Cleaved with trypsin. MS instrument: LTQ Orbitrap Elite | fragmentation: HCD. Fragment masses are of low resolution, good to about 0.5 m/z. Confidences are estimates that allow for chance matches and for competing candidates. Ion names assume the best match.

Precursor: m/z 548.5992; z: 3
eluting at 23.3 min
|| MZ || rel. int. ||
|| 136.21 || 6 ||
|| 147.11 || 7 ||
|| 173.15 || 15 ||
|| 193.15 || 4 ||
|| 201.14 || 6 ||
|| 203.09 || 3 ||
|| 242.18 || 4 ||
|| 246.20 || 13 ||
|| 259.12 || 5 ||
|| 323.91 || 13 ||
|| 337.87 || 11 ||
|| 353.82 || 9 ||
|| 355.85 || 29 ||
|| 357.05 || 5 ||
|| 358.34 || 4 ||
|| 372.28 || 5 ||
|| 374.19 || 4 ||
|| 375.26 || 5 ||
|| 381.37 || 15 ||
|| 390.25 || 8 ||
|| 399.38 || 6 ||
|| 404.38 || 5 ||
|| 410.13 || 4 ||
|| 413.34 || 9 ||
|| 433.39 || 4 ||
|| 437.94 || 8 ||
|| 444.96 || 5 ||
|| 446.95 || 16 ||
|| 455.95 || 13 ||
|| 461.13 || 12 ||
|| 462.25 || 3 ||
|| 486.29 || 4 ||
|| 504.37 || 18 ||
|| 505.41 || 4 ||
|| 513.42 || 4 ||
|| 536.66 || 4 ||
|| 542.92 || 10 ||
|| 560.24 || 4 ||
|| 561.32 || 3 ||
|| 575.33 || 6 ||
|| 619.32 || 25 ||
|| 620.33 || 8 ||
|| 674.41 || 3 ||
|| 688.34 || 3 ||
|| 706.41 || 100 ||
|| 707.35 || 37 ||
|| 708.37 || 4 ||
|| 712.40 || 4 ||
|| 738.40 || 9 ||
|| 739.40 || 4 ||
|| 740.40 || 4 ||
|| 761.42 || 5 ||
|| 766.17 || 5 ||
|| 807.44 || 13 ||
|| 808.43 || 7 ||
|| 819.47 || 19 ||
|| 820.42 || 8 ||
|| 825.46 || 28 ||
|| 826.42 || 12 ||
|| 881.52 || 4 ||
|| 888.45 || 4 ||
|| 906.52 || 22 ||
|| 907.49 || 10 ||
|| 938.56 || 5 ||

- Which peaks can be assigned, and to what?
  y1 = 147.11, y2 = 246.20, y3 = 375.26, y4 = 504.37, y5 = 619.32, y6 = 706.41, y6++ = 353.82, y7 = 819.47, y8 = 906.52, b2 = 242.18, b5 = 575.33, b6 = 738.40, b7 = 825.46, b7++ = 413.34, b8 = 938.56, b9++ = 513.42, y4-H2O = 486.29, y6-H2O = 688.34, y8-H2O = 888.45, b7-H2O = 807.44, precursor-H2O+++ = 542.92, Y immonium = 136.21, y4 isotope = 505.41, y5 isotope = 620.33, y6 isotope = 707.35, b6 isotope = 739.40, y7 isotope = 820.42, b7 isotope = 826.42, y8 isotope = 907.49

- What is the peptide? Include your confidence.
  1. LKEM[Oxidation]GYSLSDEEVK 0.99

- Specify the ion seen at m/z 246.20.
  m/z 246.20 corresponds to y2, i.e. the last 2 residues (VK), charge 1+.

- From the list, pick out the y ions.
  y1, y2, y3, y4, y5, y6, y7 and y8.

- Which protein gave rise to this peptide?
  2-isopropylmalate synthase (leuA, B8I1T7, Ruminiclostridium cellulolyticum), residues 341 to 354.

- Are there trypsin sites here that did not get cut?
  The missed-cleavage count is 1, with no cut after K2.